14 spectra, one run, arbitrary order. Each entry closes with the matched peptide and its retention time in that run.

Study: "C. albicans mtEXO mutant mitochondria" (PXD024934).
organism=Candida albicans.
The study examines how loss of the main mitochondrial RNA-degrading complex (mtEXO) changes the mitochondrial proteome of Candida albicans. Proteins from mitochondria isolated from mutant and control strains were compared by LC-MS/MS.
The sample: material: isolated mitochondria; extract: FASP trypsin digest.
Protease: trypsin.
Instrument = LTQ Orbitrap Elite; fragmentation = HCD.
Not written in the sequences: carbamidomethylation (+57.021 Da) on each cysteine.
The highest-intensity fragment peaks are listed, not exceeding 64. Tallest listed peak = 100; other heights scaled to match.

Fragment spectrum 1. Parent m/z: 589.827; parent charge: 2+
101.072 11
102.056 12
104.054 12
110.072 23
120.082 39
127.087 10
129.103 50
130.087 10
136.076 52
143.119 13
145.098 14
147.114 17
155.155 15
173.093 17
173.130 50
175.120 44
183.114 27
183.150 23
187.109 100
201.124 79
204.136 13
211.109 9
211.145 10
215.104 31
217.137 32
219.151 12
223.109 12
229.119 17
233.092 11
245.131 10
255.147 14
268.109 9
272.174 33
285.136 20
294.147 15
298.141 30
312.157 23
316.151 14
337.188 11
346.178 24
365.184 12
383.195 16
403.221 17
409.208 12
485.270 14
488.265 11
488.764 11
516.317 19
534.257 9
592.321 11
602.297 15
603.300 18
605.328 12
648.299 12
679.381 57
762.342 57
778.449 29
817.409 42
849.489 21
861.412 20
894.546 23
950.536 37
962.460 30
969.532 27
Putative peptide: EVTAVYIVER
Confidence: confident
Fragment ions:
201.12,a(2)
679.38,y(5)
136.08,imm Y
175.12,y(1)
950.54,y(8)
778.45,y(6)
312.16,b(3)-18
849.49,y(7)
516.32,y(4)
229.12,b(2)
383.20,b(4)-18
102.06,a(1)
211.11,b(2)-18
tR = 69.2 min

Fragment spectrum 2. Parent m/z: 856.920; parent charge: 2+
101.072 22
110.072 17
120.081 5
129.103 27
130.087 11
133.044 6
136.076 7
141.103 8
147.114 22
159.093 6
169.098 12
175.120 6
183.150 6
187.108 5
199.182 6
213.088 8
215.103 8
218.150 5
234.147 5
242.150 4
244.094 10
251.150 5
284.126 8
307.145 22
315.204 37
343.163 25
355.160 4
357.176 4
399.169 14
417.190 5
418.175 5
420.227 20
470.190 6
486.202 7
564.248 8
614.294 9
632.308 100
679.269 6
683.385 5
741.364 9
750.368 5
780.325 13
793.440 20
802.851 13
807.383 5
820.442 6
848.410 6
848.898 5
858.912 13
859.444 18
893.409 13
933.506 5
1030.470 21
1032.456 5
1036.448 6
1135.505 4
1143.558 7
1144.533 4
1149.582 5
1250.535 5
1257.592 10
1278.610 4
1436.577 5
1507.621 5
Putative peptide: VDQLNLHLTDEQCK
Confidence: confident
Fragment ions:
129.10,y(1)-18
343.16,b(3)
147.11,y(1)
101.07,imm Q
307.15,y(2)
1030.47,y(8)
110.07,imm H
780.33,y(6)
893.41,y(7)
130.09,y(1)-17
1257.59,y(10)
741.36,y(12)-17^2
564.25,y(4)
215.10,b(2)
1143.56,y(9)
848.41,prec-17^2
133.04,imm C(cam)
820.44,b(7)
679.27,y(5)
807.38,y(13)^2
683.39,b(6)
417.19,y(3)-18
418.18,y(3)-17
187.11,a(2)
933.51,b(8)
1149.58,b(10)
357.18,internal DQL
tR = 64.0 min

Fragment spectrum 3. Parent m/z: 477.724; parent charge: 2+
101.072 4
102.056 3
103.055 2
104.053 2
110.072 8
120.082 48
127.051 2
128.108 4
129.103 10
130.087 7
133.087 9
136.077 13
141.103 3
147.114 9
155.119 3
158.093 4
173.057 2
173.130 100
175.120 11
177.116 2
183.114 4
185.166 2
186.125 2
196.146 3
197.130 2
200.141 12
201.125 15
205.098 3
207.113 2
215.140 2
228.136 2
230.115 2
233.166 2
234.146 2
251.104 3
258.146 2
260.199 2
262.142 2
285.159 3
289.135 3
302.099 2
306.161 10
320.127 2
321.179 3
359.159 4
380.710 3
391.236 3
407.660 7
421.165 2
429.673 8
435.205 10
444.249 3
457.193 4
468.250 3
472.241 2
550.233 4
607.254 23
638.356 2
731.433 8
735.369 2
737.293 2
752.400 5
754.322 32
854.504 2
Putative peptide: SLFGDEMR
Confidence: confident
Fragment ions:
173.13,a(2)
120.08,imm F
754.32,y(6)
607.25,y(5)
201.13,b(2)
175.12,y(1)
306.16,y(2)
435.21,y(3)
183.11,b(2)-18
550.23,y(4)
158.09,y(1)-17
102.06,imm E
205.10,internal FG
289.14,y(2)-17
320.13,internal FGD
302.10,internal GDE
104.05,imm M
173.06,internal GD
737.29,y(6)-17
tR = 68.3 min

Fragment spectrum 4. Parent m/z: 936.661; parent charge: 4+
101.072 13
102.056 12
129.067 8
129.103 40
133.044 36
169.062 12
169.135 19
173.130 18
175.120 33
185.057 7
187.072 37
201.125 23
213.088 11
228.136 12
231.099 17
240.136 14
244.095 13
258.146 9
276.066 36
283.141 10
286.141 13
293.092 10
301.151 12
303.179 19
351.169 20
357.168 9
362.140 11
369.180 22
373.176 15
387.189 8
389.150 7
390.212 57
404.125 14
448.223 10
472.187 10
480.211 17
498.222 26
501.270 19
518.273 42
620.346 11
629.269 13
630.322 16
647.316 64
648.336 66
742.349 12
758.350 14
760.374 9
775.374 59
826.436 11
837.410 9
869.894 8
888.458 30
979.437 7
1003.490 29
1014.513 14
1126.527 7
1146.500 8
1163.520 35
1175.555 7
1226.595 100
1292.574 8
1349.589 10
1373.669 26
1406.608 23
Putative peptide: EGVTEMLLENHPLDCPVCDQGGECDLQEQSQR
Confidence: confident
Fragment ions:
647.32,y(5)
775.37,y(6)
390.21,y(3)
518.27,y(4)
187.07,b(2)
276.07,internal DC
133.04,imm C(cam)
1163.52,y(9)
175.12,y(1)
888.46,y(7)
1003.49,y(8)
498.22,b(5)-18
1406.61,y(12)
369.18,b(4)-18
303.18,y(2)
231.10,internal TE
404.13,internal CDQ
758.35,y(6)-17
244.10,internal EN
101.07,imm Q
286.14,b(3)
629.27,b(6)-18
169.06,b(2)-18
102.06,a(1)
742.35,b(7)-18
362.14,internal TEM
213.09,internal TE-18
1349.59,y(11)
472.19,internal DCPV
258.15,a(3)
387.19,b(4)
869.89,b(15)^2
1146.50,y(9)-17
1292.57,y(10)
389.15,internal LDC
Probably co-isolated: SIGDKFPDSTPYIFMR, charge 2, m/z 937.47; its peaks: b(2) 201.13, b(4) 373.18, b(5) 501.27, b(6) 648.34, y(6) 826.44, y(8) 1014.51, y(10) 1226.60, y(11) 1373.67
tR = 111.6 min

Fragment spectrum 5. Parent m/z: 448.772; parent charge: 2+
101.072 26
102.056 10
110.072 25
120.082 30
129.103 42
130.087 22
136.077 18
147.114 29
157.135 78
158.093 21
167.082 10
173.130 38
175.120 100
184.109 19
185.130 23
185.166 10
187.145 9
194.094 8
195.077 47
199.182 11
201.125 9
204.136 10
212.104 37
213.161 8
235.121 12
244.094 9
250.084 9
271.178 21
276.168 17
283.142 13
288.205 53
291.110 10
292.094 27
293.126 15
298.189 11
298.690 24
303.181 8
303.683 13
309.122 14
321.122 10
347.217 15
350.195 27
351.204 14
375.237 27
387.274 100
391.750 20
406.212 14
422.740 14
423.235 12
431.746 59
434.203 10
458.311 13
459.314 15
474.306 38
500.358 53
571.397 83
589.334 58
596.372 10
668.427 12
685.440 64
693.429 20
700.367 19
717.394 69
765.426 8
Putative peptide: NPNAIVLR
Confidence: confident
Fragment ions:
175.12,y(1)
387.27,y(3)
571.40,y(5)
685.44,y(6)
500.36,y(4)
288.21,y(2)
195.08,b(2)-17
212.10,b(2)
158.09,y(1)-17
271.18,y(2)-17
391.75,y(7)^2
184.11,a(2)
309.12,b(3)-17
283.14,internal PNA
194.09,b(2)-18
tR = 43.6 min

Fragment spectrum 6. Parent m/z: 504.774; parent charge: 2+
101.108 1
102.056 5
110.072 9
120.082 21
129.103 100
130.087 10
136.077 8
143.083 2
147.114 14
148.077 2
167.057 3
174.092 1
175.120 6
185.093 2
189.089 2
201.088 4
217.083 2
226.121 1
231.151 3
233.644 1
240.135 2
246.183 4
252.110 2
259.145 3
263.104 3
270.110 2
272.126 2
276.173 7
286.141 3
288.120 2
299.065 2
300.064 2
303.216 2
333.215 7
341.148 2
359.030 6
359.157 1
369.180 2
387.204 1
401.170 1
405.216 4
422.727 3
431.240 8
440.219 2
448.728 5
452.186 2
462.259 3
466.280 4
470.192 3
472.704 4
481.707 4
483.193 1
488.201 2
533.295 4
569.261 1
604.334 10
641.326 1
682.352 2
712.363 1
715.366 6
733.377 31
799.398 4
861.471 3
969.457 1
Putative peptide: FKEAAESVK
Confidence: confident
Fragment ions:
129.10,y(1)-18
733.38,y(7)
120.08,imm F
147.11,y(1)
604.33,y(6)
130.09,y(1)-17
431.24,y(8)^2
333.22,y(3)
276.17,b(2)
715.37,y(7)-18
102.06,imm E
533.30,y(5)
405.22,b(3)
246.18,y(2)
861.47,y(8)
422.73,y(8)-17^2
462.26,y(4)
259.15,b(2)-17
272.13,internal EAA
270.11,internal AES-18
288.12,internal AES
387.20,b(3)-18
401.17,internal EAAE
359.16,internal AAES
101.11,imm K
tR = 23.0 min

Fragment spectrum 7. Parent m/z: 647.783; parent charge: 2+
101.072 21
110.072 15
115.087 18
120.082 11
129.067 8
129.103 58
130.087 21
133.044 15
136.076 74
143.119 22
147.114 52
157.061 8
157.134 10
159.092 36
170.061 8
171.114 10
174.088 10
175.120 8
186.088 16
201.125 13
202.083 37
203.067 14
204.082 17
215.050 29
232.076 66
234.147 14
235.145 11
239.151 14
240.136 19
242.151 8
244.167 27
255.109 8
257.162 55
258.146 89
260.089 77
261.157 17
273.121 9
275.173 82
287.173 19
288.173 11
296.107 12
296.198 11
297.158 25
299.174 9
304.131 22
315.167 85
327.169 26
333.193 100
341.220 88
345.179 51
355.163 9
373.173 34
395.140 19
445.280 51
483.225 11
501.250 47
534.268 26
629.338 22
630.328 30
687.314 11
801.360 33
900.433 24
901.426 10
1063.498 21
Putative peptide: ACYVNADCPPK
Confidence: confident
Fragment ions:
341.22,y(3)
136.08,imm Y
232.08,b(2)
129.10,y(1)-18
147.11,y(1)
501.25,y(4)
801.36,y(7)
244.17,y(2)
900.43,y(8)
1063.50,y(9)
130.09,y(1)-17
395.14,b(3)
204.08,a(2)
133.04,imm C(cam)
687.31,y(6)
tR = 34.8 min

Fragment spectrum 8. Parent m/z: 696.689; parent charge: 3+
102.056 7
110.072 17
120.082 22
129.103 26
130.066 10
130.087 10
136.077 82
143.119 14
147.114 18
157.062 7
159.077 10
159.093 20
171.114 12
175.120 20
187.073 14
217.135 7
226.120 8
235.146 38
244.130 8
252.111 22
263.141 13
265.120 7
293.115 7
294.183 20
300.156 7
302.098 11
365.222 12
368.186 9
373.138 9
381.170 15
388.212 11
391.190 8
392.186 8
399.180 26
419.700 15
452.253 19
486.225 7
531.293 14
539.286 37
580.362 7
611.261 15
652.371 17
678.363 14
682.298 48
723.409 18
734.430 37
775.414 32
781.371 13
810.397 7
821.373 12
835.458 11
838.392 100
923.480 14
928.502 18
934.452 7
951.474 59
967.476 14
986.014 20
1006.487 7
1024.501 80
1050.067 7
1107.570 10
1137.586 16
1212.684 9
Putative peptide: HNFPDAVGLIGEDALSSAFK
Confidence: confident
Fragment ions:
838.39,b(8)
1024.50,y(10)
951.47,b(9)
682.30,b(6)
539.29,y(5)
129.10,y(1)-18
399.18,b(3)
252.11,b(2)
120.08,imm F
294.18,y(2)
452.25,y(4)
147.11,y(1)
723.41,y(7)
110.07,imm H
652.37,y(6)
1137.59,y(11)
611.26,b(5)
381.17,b(3)-18
419.70,b(8)^2
187.07,internal DA
967.48,y(9)
923.48,a(9)
143.12,internal AV-28
781.37,b(7)
365.22,y(3)
171.11,internal AV
302.10,internal GED
159.08,internal SA
130.09,y(1)-17
373.14,internal GEDA
391.19,b(7)^2
934.45,b(9)-17
810.40,b(16)-17^2
300.16,internal IGE
1006.49,y(10)-18
102.06,imm E
tR = 139.3 min

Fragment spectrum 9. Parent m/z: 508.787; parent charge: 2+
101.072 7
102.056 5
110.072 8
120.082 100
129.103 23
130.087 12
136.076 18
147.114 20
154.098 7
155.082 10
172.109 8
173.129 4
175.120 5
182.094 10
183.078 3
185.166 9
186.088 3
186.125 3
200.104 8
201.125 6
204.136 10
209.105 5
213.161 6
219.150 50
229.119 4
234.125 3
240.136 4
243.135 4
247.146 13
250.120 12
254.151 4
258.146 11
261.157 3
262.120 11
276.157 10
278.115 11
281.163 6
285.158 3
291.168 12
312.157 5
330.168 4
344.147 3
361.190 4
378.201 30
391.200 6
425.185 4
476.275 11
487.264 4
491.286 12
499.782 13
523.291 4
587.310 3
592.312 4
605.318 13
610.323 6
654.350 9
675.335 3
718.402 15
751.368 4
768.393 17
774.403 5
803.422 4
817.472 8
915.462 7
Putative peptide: QAVLESIEK
Confidence: confident
Fragment ions:
129.10,y(1)-18
147.11,y(1)
718.40,y(6)
605.32,y(5)
499.78,prec-18^2
130.09,y(1)-17
476.28,y(4)
258.15,y(2)-18
276.16,y(2)
182.09,b(2)-18
172.11,a(2)
817.47,y(7)
200.10,b(2)
101.07,a(1)
281.16,b(3)-18
610.32,b(6)-18
102.06,imm E
312.16,internal LES-18
330.17,internal LES
523.29,b(5)-18
183.08,b(2)-17
587.31,y(5)-18
tR = 51.9 min

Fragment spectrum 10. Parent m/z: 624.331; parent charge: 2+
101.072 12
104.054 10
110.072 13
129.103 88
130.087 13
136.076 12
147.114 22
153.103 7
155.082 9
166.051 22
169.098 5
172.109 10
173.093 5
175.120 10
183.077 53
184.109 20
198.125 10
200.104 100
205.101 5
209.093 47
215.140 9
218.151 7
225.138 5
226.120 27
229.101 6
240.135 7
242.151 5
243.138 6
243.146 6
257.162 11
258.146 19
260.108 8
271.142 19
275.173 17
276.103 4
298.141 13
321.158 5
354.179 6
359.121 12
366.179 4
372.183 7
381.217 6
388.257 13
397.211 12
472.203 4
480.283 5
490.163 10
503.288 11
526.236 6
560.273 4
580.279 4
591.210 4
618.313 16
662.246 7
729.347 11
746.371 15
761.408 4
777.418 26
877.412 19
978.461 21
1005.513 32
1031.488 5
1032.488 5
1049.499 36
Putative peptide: NKPMPAEVYAK
Confidence: confident
Fragment ions:
129.10,y(1)-18
1005.51,y(9)
226.12,b(2)-17
777.42,y(7)
147.11,y(1)
130.09,y(1)-17
136.08,imm Y
104.05,imm M
218.15,y(2)
243.15,b(2)
381.22,y(3)
480.28,y(4)
225.14,b(2)-18
Probably co-isolated: AQATMQDDIQK, charge 2, m/z 624.80; its peaks: b(2) 200.10, b(3) 271.14, y(2) 275.17, y(3) 388.26, y(4) 503.29, y(5) 618.31, y(6) 746.37, y(7) 877.41, y(8) 978.46, y(9) 1049.50
tR = 30.7 min

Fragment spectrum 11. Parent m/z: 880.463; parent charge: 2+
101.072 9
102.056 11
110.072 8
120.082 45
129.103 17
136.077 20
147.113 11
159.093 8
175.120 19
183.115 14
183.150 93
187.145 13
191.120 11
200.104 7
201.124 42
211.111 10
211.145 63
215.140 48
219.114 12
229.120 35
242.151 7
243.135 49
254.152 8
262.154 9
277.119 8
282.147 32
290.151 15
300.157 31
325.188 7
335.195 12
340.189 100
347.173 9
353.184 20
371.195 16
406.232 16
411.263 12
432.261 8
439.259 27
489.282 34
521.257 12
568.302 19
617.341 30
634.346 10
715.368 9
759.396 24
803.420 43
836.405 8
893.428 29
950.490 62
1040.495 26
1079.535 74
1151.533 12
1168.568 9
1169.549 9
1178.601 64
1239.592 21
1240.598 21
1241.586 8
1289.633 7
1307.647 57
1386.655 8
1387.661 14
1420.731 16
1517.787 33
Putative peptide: IEPLEVEFWQGGLSR
Confidence: confident
Fragment ions:
340.19,b(3)
183.15,internal PL-28
1079.54,y(9)
1178.60,y(10)
211.15,internal PL
950.49,y(8)
1307.65,y(11)
243.14,b(2)
215.14,a(2)
120.08,imm F
803.42,y(7)
201.12,internal LS
229.12,internal EV
489.28,y(5)
1517.79,y(13)
617.34,y(6)
439.26,internal PLEV
759.40,y(13)^2
568.30,internal PLEVE
175.12,y(1)
1420.73,y(12)
183.12,internal LS-18
102.06,imm E
211.11,internal EV-18
715.37,internal PLEVEF
101.07,imm Q
262.15,y(2)
277.12,internal EF
432.26,y(4)
159.09,imm W
1289.63,y(11)-18
tR = 137.9 min

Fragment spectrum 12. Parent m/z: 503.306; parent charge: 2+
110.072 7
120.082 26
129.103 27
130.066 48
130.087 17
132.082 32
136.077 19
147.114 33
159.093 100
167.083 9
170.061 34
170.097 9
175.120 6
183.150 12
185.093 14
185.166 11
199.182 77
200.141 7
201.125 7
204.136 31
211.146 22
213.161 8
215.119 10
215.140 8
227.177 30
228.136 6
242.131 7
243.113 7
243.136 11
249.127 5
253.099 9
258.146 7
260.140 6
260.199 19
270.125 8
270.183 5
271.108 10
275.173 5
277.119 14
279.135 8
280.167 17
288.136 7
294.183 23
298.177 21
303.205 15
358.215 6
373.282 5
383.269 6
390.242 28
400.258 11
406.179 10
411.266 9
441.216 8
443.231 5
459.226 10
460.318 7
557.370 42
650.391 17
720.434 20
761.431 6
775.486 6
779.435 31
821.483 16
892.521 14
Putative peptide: ILEFISVGK
Confidence: confident
Fragment ions:
199.18,a(2)
147.11,y(1)
779.44,y(7)
204.14,y(2)
227.18,b(2)
129.10,y(1)-18
120.08,imm F
650.39,y(6)
130.09,y(1)-17
303.21,y(3)
892.52,y(8)
761.43,y(7)-18
Probably co-isolated: WTYPSILK, charge 2, m/z 504.28; its peaks: y(2) 260.20, b(2) 288.14, y(3) 373.28, y(4) 460.32, y(5) 557.37, y(6) 720.43, y(7) 821.48
tR = 98.4 min

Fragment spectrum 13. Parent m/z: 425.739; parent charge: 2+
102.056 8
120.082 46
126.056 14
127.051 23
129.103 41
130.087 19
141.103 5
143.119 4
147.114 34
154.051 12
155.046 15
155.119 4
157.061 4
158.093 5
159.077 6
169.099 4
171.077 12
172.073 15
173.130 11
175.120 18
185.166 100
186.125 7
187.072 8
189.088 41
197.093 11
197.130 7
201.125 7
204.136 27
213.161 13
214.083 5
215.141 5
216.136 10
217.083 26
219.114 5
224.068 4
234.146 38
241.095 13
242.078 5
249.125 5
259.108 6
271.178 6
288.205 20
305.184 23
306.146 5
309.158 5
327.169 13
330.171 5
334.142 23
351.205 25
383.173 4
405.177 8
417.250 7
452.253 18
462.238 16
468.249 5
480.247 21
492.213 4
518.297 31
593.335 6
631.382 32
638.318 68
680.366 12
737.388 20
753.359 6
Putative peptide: LVGEFASK
Confidence: confident
Fragment ions:
185.17,a(2)
638.32,y(6)
120.08,imm F
129.10,y(1)-18
234.15,y(2)
147.11,y(1)
334.14,internal GEF
305.18,y(3)
737.39,y(7)
130.09,y(1)-17
452.25,y(4)
213.16,b(2)
216.14,y(2)-18
405.18,internal GEFA
102.06,imm E
306.15,internal FAS
Probably co-isolated: SEITELR, charge 2, m/z 424.23; its peaks: y(1) 175.12, b(2) 217.08, y(2) 288.21, b(3) 330.17, y(3) 417.25, y(4) 518.30, y(5) 631.38
tR = 38.2 min

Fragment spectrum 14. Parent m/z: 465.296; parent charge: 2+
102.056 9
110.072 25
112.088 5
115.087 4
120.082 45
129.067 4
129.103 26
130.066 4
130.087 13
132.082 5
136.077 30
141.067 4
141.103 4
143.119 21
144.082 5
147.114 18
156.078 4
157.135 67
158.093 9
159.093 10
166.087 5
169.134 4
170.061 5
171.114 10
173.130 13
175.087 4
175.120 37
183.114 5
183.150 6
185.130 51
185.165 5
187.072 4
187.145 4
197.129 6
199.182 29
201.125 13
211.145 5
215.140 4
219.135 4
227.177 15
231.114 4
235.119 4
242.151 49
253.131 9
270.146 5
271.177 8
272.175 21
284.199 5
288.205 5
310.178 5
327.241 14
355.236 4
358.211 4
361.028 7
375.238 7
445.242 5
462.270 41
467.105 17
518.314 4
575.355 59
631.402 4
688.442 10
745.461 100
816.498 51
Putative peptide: LAGLLSSLR
Confidence: confident
Fragment ions:
745.46,y(7)
157.14,a(2)
575.36,y(5)
816.50,y(8)
185.13,b(2)
242.15,b(3)
462.27,y(4)
175.12,y(1)
199.18,internal LL-28
143.12,internal GL-28
227.18,internal LL
327.24,a(4)
173.13,internal LS-28
201.13,internal LS
171.11,internal GL
688.44,y(6)
158.09,y(1)-17
271.18,y(2)-17
375.24,y(3)
284.20,internal GLL
288.21,y(2)
112.09,imm R-17
445.24,y(4)-17
183.11,internal LS-18
355.24,b(4)
129.07,internal AG
358.21,y(3)-17
tR = 89.9 min